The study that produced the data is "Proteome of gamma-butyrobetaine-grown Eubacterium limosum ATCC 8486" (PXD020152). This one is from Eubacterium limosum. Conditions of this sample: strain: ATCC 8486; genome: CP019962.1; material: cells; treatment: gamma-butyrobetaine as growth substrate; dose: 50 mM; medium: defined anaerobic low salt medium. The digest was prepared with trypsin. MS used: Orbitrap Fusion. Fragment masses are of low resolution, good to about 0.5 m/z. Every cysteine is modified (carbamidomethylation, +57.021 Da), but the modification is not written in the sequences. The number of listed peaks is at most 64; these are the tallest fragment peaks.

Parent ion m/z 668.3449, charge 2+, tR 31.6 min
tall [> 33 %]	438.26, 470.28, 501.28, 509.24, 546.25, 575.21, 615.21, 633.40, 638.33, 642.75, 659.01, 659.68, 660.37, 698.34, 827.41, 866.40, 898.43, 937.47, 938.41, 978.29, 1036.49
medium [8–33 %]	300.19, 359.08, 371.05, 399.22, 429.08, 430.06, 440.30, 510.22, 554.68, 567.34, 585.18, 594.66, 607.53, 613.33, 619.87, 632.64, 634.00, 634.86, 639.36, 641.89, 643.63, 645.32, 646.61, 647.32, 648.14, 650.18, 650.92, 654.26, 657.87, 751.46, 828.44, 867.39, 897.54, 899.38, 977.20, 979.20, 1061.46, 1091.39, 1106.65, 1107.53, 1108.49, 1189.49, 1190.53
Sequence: ADIVADIEAYQK
Posterior probability: 99%
Chemical formula: C59H94N14O21
Calculated mass: 1334.6718 Da
Mass error: +2.6 ppm
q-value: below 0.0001
Neutral mass: 1334.675 Da
Stretches of unproven order: A1-D2
Fragment matches: 659.68 parent-H2O++; 937.47 y_8+; 1036.49 y_9+; 638.33 y_5+; 938.41 y_8+ isotope; 866.40 y_7+; 470.28 b_5+; 509.24 y_4+; 575.21 y_10++; 898.43 b_9+; 438.26 y_3+; 827.41 b_8+; 698.34 b_7+; 867.39 y_7+ isotope; 1189.49 b_11+; 300.19 b_3+; 1061.46 b_10+; 1190.53 b_11+ isotope; 585.18 b_6+; 751.46 y_6+; 399.22 b_4+; 828.44 b_8+ isotope; 899.38 b_9+ isotope; 510.22 y_4+ isotope; 567.34 b_6-H2O+; 639.36 y_5+ isotope